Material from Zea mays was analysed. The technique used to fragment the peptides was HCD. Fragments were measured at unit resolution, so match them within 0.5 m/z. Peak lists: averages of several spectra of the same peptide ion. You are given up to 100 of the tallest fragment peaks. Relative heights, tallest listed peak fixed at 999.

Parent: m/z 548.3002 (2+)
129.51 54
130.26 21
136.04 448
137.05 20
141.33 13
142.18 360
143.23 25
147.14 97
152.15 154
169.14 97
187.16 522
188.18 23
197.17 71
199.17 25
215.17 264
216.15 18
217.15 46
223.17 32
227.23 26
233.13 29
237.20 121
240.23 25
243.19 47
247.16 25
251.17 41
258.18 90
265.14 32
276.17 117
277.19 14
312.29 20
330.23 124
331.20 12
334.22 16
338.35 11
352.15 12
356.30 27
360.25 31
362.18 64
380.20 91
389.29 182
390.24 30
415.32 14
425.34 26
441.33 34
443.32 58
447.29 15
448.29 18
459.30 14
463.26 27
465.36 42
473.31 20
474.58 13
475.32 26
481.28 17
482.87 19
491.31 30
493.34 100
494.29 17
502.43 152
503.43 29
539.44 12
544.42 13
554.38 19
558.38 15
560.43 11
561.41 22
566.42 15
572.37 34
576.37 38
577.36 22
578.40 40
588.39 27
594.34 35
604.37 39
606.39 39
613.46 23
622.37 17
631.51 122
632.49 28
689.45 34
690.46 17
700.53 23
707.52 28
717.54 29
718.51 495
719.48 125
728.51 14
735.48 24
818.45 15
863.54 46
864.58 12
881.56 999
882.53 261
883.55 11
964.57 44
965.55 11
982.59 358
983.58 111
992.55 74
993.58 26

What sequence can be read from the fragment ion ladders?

Charge 2+ and m/z 548.3002 put the neutral mass of the precursor at 1094.586 Da.

y ladder, read from the C-terminal end, beginning with water plus a proton (19.018):
y1 147.14: +128.12 = K/Q
y2 276.17: +129.03 = E
y3 389.29: +113.12 = L/I
y4 502.43: +113.14 = L/I
y5 631.51: +129.08 = E
y6 718.51: +87.00 = S
y7 881.56: +163.05 = Y
y8 982.59: +101.03 = T
Remainder from the last y ion to MH+: 113.00 = L/I

Take a proton (1.007) as the start and read the b series from the N-terminus:
b2 215.17: +214.16 = a gap consistent with D + V, or L/I + T
b4 465.36: +250.19 = a gap consistent with C + F, or C + M(+15.99), or H + L/I, or S + Y
b5 594.34: +128.98 = E
b6 707.52: +113.18 = L/I
The whole peptide (MH+ - H2O) lies 370.06 above the last b ion, matching a gap (residues unknown)

This spectrum was matched to LTYSELLEK, which has a computed mass of 1094.586 Da. The mass differences alone cannot distinguish L from I or K from Q.

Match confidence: 99%
Annotated peaks:
881.56,y7+
187.16,a2+
718.51,y6+
136.04,imm Y
982.59,y8+
215.17,b2+
882.53,y7+ isotope
389.29,y3+
502.43,y4+
719.48,y6+ isotope
631.51,y5+
276.17,y2+
983.58,y8+ isotope
147.14,y1+
258.18,y2-H2O+
197.17,b2-H2O+
863.54,y7-H2O+
964.57,y8-H2O+
465.36,b4+
576.37,b5-H2O+
594.34,b5+
689.45,b6-H2O+
441.33,y7++
360.25,b3-H2O+
390.24,y3+ isotope
503.43,y4+ isotope
632.49,y5+ isotope
707.52,b6+
613.46,y5-H2O+
700.53,y6-H2O+
130.26,y1-NH3+
690.46,b6-H2O+ isotope